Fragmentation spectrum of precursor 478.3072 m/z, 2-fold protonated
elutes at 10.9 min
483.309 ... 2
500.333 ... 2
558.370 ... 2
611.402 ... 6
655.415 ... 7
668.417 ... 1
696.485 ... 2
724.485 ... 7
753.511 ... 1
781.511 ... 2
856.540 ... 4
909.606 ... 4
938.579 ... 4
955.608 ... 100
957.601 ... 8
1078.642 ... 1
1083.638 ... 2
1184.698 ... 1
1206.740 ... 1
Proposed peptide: RVLNKLGGV
Match probability: 90%
Also possible: nothing close
PTMs: none
Molecular formula: C42H78N14O11
Cleavages seen: 4 of 8
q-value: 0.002
Order not shown by the fragments: R1-N4, G8-V9
Annotation:
483.309 ... 2 b4
500.333 ... 2 none
558.370 ... 2 none
611.402 ... 6 b5
655.415 ... 7 none
668.417 ... 1 none
696.485 ... 2 a6
724.485 ... 7 b6
753.511 ... 1 a7
781.511 ... 2 b7
856.540 ... 4 none
909.606 ... 4 none
938.579 ... 4 none
955.608 ... 100 parent
957.601 ... 8 none
1078.642 ... 1 none
1083.638 ... 2 none
1184.698 ... 1 none
1206.740 ... 1 none

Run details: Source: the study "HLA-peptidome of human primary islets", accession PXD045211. Source species: Homo sapiens. A protease was not used on the sample before the peptides were measured. Recorded on timsTOF SCP.